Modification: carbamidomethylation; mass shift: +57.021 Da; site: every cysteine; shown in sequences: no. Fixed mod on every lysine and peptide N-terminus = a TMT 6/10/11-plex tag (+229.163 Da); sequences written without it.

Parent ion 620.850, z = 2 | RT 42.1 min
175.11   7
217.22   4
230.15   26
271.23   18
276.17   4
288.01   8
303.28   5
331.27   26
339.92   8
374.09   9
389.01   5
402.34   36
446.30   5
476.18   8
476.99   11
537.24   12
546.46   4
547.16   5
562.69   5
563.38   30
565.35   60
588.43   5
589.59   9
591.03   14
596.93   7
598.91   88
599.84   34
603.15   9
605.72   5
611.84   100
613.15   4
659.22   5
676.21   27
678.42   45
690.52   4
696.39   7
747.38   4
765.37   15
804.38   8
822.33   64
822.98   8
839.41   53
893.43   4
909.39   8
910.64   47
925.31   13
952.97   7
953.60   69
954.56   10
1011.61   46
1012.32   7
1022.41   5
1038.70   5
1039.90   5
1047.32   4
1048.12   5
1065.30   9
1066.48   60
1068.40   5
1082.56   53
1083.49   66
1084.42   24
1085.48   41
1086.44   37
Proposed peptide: TAYLSGMLR [high]
Monoisotopic mass: 1239.6848 Da
Explained intensity: 55%
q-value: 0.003
Specificity: one end was not made by the enzyme
Stretches of unproven order: none
Ion assignments:
175.11: y1
288.01: y2
476.18: y4
563.38: y5
676.21: y6
839.41: y7
910.64: y8
331.27: b1
402.34: b2
565.35: b3
678.42: b4
765.37: b5
822.33: b6
953.60: b7
1066.48: b8
271.23: y2-NH3
893.43: y8-NH3
747.38: b5-H2O
804.38: b6-H2O
303.28: a1
374.09: a2
537.24: a3
1038.70: a8
611.84: precursor-H2O^2
954.56: b7 iso1

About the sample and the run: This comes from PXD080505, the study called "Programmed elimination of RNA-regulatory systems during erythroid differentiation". Organisms in this study: Homo sapiens and Mus musculus. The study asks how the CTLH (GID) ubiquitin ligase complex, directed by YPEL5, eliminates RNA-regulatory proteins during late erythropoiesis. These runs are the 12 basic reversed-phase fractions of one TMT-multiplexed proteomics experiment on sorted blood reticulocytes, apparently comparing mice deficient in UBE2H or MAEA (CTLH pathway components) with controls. Recorded for this sample: material: sorted blood reticulocytes; method: TMT multiplexed, SPS-MS3 with FAIMS; fraction: BPRP fraction 04. The enzyme used for digestion was trypsin. How were the ions fragmented? By CID. Expect fragment mass errors of up to 0.5 m/z.